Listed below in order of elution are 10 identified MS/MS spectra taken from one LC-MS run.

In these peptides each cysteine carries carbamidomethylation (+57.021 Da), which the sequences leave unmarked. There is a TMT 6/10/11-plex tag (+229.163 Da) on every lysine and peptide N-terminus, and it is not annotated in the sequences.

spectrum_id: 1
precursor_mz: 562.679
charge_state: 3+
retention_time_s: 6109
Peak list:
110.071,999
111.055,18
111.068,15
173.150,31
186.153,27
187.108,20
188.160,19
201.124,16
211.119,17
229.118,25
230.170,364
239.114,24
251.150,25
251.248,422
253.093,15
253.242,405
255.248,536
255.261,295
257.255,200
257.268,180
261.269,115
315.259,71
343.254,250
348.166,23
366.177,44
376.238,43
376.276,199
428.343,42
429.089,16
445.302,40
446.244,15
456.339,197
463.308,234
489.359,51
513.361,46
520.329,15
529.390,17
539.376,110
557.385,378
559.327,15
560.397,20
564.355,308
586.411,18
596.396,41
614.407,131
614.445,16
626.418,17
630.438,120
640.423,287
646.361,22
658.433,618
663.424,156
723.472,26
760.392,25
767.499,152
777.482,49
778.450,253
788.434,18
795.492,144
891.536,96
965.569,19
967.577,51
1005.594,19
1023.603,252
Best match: LITTHLDVTSK - 0.99
Mods: only the fixed ones
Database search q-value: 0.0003
Marked peaks: 110.071 = immonium H | 201.124 = int(VT) | 211.119 = int(TH-CO) | 229.118 = int(LD) | 230.170 = tag ion | 239.114 = int(TH) | 251.150 = int(HL) | 315.259 = a1 | 343.254 = b1 | 366.177 = int(HLD) | 376.276 = y1 | 428.343 = a2 | 456.339 = b2 | 463.308 = y2 | 529.390 = a3 | 539.376 = b3-H2O | 557.385 = b3 | 564.355 = y3 | 630.438 = a4 | 640.423 = b4-H2O | 658.433 = b4 | 663.424 = y4 | 767.499 = a5 | 777.482 = b5-H2O | 778.450 = y5 | 795.492 = b5 | 891.536 = y6 | 1005.594 = b7-H2O | 1023.603 = b7

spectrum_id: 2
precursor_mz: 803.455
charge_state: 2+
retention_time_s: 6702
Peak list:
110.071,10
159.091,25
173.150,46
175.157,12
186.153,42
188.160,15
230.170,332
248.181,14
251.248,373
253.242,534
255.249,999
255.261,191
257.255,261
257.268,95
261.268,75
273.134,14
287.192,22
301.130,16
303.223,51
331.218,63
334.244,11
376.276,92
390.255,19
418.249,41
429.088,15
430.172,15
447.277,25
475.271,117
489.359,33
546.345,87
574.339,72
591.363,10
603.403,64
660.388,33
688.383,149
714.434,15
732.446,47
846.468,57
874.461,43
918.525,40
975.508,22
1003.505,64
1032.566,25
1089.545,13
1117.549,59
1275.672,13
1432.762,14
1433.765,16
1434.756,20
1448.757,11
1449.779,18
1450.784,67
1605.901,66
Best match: TSGVNWENLK - 0.99
Mods: only the fixed ones
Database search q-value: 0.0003
Marked peaks: 159.091 = immonium W | 230.170 = tag ion | 303.223 = a1 | 331.218 = b1 | 376.276 = y1 | 390.255 = a2 | 418.249 = b2 | 430.172 = int(NWE) | 447.277 = a3 | 475.271 = b3 | 489.359 = y2 | 546.345 = a4 | 574.339 = b4 | 603.403 = y3 | 660.388 = a5 | 688.383 = b5 | 714.434 = y4-H2O | 732.446 = y4 | 846.468 = a6 | 874.461 = b6 | 918.525 = y5 | 975.508 = a7 | 1003.505 = b7 | 1032.566 = y6 | 1089.545 = a8 | 1117.549 = b8 | 1605.901 = precursor

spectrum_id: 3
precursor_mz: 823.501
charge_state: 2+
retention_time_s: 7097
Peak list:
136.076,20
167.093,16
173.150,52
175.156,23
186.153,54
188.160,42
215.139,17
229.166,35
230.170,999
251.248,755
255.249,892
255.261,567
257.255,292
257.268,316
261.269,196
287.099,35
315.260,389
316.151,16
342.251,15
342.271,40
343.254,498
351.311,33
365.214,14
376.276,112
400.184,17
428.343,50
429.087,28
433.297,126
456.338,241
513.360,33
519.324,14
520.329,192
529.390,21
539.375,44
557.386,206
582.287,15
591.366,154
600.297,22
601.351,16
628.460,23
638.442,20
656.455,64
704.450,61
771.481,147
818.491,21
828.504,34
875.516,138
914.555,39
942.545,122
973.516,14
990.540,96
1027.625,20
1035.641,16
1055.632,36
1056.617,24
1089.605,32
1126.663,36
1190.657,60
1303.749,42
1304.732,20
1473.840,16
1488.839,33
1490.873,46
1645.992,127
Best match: IITVDGNLASGK - 0.99
Mods: only the fixed ones
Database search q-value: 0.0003
Marked peaks: 230.170 = tag ion | 287.099 = int(DGN) | 315.260 = a1 | 316.151 = int(TVD) | 343.254 = b1 | 376.276 = y1 | 400.184 = int(DGNL) | 428.343 = a2 | 433.297 = y2 | 456.338 = b2 | 520.329 = y3 | 529.390 = a3 | 539.375 = b3-H2O | 557.386 = b3 | 591.366 = y4 | 628.460 = a4 | 638.442 = b4-H2O | 656.455 = b4 | 704.450 = y5 | 771.481 = b5 | 818.491 = y6 | 828.504 = b6 | 875.516 = y7 | 914.555 = a7 | 942.545 = b7 | 973.516 = y8-NH3 | 990.540 = y8 | 1055.632 = b8 | 1089.605 = y9 | 1126.663 = b9 | 1190.657 = y10 | 1303.749 = y11 | 1645.992 = precursor

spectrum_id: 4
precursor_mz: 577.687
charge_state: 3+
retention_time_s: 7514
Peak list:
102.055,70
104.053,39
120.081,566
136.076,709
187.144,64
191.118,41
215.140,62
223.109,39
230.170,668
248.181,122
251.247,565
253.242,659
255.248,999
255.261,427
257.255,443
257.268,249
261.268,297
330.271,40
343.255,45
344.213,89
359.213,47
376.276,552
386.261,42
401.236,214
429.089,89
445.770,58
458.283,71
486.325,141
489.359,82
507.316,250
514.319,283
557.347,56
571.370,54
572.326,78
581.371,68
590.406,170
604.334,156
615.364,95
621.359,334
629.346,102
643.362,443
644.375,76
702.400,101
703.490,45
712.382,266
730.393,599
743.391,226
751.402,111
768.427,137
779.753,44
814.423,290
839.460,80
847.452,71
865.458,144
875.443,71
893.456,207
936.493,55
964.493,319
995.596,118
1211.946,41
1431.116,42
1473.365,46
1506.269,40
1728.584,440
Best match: EVNGNALTLTLK - 0.90
Mods: only the fixed ones
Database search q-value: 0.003
Marked peaks: 102.055 = immonium E | 230.170 = tag ion | 359.213 = b1 | 376.276 = y1 | 458.283 = b2 | 486.325 = y7-NH3++ | 489.359 = y2 | 571.370 = y9-H2O++ | 572.326 = b3 | 590.406 = y3 | 629.346 = b4 | 703.490 = y4 | 743.391 = b5 | 814.423 = b6

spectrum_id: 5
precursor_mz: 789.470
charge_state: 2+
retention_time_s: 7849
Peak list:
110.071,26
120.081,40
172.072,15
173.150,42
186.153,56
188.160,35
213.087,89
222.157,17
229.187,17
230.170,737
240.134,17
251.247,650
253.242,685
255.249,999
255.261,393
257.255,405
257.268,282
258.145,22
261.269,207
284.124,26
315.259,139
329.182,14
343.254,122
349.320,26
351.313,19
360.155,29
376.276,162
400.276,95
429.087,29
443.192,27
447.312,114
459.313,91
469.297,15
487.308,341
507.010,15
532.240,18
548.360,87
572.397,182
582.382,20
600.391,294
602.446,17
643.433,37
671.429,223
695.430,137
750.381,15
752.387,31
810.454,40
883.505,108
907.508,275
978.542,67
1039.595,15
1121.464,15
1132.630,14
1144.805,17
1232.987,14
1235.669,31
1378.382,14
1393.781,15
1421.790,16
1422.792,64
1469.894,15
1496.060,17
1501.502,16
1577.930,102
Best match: IGSLAPDFTAK - 0.99
Mods: only the fixed ones
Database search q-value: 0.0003
Marked peaks: 120.081 = immonium F | 230.170 = tag ion | 240.134 = int(GSL-H2O) | 258.145 = int(GSL) | 284.124 = int(APD) | 315.259 = a1 | 329.182 = int(GSLA) | 343.254 = b1 | 360.155 = int(PDF) | 376.276 = y1 | 400.276 = b2 | 447.312 = y2 | 459.313 = a3 | 469.297 = b3-H2O | 487.308 = b3 | 532.240 = int(PDFTA) | 548.360 = y3 | 572.397 = a4 | 582.382 = b4-H2O | 600.391 = b4 | 643.433 = a5 | 671.429 = b5 | 695.430 = y4 | 810.454 = y5 | 883.505 = b7 | 907.508 = y6 | 978.542 = y7 | 1577.930 = precursor

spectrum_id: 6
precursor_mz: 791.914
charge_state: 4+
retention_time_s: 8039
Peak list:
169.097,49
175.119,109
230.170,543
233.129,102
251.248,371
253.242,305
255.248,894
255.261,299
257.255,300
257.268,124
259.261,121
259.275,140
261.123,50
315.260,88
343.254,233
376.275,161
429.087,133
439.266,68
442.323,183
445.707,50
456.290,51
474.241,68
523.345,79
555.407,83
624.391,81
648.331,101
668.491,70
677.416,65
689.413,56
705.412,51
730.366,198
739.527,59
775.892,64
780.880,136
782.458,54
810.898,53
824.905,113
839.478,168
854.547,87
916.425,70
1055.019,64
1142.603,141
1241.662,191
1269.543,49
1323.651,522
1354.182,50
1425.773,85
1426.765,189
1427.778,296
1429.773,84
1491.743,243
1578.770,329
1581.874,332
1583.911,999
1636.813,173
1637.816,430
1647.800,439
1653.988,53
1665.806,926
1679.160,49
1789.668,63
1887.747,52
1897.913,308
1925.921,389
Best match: DENTFRPSFPASSPYVTTVGGTTFK - 0.90
Mods: only the fixed ones
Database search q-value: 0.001
Marked peaks: 230.170 = tag ion | 376.275 = y1 | 474.241 = b2 | 523.345 = y2 | 624.391 = y3 | 780.880 = b12-H2O++ | 782.458 = y5 | 839.478 = y6 | 1055.019 = b17-NH3++ | 1323.651 = b9 | 1491.743 = b11 | 1578.770 = b12 | 1637.816 = a13 | 1647.800 = b13-H2O | 1665.806 = b13 | 1925.921 = b15

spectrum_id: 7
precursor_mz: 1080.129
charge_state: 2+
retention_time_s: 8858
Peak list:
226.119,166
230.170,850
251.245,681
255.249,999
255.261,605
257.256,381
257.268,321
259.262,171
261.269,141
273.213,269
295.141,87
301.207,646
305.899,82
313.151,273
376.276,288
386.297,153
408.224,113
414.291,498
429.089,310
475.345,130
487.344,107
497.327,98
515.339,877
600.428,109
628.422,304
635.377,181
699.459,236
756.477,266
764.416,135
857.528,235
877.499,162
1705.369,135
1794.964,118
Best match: AITIAGTPQSIIECVK - 0.99
Mods: only the fixed ones
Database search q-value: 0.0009
Marked peaks: 226.119 = int(PQ) | 230.170 = tag ion | 273.213 = a1 | 295.141 = int(PQS-H2O) | 301.207 = b1 | 313.151 = int(PQS) | 376.276 = y1 | 386.297 = a2 | 414.291 = b2 | 475.345 = y2 | 487.344 = a3 | 497.327 = b3-H2O | 515.339 = b3 | 600.428 = a4 | 628.422 = b4 | 635.377 = y3 | 699.459 = b5 | 756.477 = b6 | 764.416 = y4 | 857.528 = b7 | 877.499 = y5

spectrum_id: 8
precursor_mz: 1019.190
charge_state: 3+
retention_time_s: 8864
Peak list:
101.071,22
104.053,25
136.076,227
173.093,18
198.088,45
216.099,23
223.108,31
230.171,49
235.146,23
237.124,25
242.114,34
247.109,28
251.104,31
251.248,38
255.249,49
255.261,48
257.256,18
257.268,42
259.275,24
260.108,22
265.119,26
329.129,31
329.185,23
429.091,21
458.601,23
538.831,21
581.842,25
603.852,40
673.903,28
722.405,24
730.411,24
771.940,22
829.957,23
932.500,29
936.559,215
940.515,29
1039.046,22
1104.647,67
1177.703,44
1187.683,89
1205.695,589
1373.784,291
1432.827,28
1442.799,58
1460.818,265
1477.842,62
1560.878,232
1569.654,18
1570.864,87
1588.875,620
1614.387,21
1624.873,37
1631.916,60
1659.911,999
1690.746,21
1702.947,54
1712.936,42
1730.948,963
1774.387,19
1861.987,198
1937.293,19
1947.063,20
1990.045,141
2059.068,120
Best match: GEYKPATPASQAAMQSLYTASYVY - 0.90
Mods: only the fixed ones
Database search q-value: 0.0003
Marked peaks: 101.071 = immonium Q | 104.053 = immonium M | 136.076 = immonium Y | 173.093 = int(AT) | 198.088 = int(SQ-H2O) | 216.099 = int(SQ) | 223.108 = int(SY-CO) | 230.171 = tag ion | 237.124 = int(YT-CO) | 247.109 = int(YT-H2O) | 251.104 = int(SY) | 260.108 = int(MQ) | 265.119 = int(YT) | 329.185 = int(QSL) | 722.405 = b10-NH3++ | 936.559 = b4 | 1039.046 = b16++ | 1104.647 = b6 | 1177.703 = a7 | 1187.683 = b7-H2O | 1205.695 = b7 | 1373.784 = b9 | 1432.827 = a10 | 1442.799 = b10-H2O | 1460.818 = b10 | 1560.878 = a11 | 1570.864 = b11-H2O | 1588.875 = b11 | 1631.916 = a12 | 1659.911 = b12 | 1702.947 = a13 | 1712.936 = b13-H2O | 1730.948 = b13 | 1861.987 = b14 | 1990.045 = b15 | 2059.068 = b16-H2O

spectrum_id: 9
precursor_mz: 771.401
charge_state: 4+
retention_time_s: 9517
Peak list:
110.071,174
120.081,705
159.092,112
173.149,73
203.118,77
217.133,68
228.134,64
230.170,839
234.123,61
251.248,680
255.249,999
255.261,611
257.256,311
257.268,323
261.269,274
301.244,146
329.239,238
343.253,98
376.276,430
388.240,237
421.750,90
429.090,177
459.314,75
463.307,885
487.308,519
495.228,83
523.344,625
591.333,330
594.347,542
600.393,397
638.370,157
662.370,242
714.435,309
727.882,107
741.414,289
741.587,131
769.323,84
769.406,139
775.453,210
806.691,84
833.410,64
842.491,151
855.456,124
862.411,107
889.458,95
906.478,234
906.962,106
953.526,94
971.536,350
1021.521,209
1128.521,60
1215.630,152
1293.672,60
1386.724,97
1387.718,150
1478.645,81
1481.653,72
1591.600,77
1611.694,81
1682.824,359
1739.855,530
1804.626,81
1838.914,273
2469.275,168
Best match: SAVLNQEPFTHNDGVFELNFMSK - 0.99
Mods: only the fixed ones
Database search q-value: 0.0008
Marked peaks: 110.071 = immonium H | 120.081 = immonium F | 228.134 = int(LN) | 230.170 = tag ion | 376.276 = y1 | 388.240 = b2 | 459.314 = a3 | 463.307 = y2 | 487.308 = b3 | 594.347 = y3 | 600.393 = b4 | 714.435 = b5 | 741.414 = y4 | 833.410 = b13-NH3++ | 842.491 = b6 | 855.456 = y5 | 953.526 = b7-H2O | 971.536 = b7 | 1682.824 = b13 | 1739.855 = b14 | 1838.914 = b15

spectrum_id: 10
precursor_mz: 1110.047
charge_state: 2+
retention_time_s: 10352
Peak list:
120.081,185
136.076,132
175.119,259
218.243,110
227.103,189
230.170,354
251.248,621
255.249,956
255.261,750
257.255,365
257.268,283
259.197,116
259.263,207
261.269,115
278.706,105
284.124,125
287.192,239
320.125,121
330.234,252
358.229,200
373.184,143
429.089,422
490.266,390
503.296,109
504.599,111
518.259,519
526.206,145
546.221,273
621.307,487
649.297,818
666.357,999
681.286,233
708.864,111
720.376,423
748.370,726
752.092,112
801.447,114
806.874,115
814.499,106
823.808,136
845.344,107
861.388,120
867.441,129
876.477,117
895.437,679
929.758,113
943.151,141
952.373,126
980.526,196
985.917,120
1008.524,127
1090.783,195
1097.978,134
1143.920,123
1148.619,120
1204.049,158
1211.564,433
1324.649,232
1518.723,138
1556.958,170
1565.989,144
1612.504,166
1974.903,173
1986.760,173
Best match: GACMVFLPEGFDYIGASR - 0.99
Mods: only the fixed ones
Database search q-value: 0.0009
Marked peaks: 120.081 = immonium F | 136.076 = immonium Y | 175.119 = y1 | 230.170 = tag ion | 259.197 = a1 | 284.124 = int(PEG) | 287.192 = b1 | 320.125 = int(GFD) | 330.234 = a2 | 358.229 = b2 | 373.184 = y4-NH3 | 490.266 = a3 | 503.296 = y5 | 518.259 = b3 | 546.221 = int(PEGFD) | 621.307 = a4 | 649.297 = b4 | 666.357 = y6 | 720.376 = a5 | 748.370 = b5 | 867.441 = a6 | 895.437 = b6 | 980.526 = a7 | 1008.524 = b7 | 1211.564 = y11 | 1324.649 = y12

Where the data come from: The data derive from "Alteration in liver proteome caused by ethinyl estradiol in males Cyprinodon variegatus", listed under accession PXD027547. Species: Cyprinodon variegatus. Sample conditions: run type: fraction series; material: liver; sex: male; TMT mix: 5 ethinyl estradiol 100 ng/L pools and 5 solvent control (DMSO) pools; time: 7 days exposure. Enzyme used for proteolysis: trypsin. The instrument was LTQ Orbitrap Elite.